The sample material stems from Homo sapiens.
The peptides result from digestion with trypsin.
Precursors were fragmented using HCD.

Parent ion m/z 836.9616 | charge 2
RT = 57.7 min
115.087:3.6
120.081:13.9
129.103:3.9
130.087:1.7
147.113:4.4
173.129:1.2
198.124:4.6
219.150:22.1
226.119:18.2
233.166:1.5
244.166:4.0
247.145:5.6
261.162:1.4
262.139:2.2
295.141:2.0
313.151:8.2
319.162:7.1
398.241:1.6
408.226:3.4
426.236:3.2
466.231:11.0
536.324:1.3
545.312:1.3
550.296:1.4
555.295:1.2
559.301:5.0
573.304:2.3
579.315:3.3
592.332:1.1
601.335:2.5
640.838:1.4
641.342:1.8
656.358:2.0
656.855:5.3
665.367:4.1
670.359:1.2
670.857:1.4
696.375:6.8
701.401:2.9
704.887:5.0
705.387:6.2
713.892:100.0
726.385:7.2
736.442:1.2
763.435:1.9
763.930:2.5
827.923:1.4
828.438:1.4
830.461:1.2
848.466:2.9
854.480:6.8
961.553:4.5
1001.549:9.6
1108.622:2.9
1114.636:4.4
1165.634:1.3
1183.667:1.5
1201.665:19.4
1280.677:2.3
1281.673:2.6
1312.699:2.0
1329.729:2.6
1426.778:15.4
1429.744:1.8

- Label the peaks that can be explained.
  147.113: y1
262.139: y2
319.162: y3
466.231: y4
579.315: y5
726.385: y6
854.480: y7
1001.549: y8
1114.636: y9
1201.665: y10
601.335: y10 2+
1329.729: y11
665.367: y11 2+
1426.778: y12
713.892: y12 2+
247.145: b2
129.103: y1-H2O
130.087: y1-NH3
592.332: y10-H2O 2+
1312.699: y11-NH3
656.358: y11-H2O 2+
656.855: y11-NH3 2+
704.887: y12-H2O 2+
219.150: a2
198.124: internal-PQ-CO
226.119: internal-PQ
233.166: internal-LF-CO
261.162: internal-LF
295.141: internal-PQS-H2O
313.151: internal-PQS
426.236: internal-PQSL
536.324: internal-LFKF
573.304: internal-PQSLF
701.401: internal-PQSLFK
120.081: imm(F)
705.387: y12-H2O 2+ M+1

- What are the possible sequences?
  FVPQSLFKFIFGDK
ID confidence: firm, 99%

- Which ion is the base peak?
  m/z 713.892 is due to y12 2+, that is, the last 12 residues (PQSLFKFIFGDK), charge 2+.

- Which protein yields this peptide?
  Gastric triacylglycerol lipase (LIPF, P07098), residues 216 to 229.

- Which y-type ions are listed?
  y1, y2, y3, y4, y5, y6, y7, y8, y9, y10, y11 and y12.

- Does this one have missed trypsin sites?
  1 (after K8).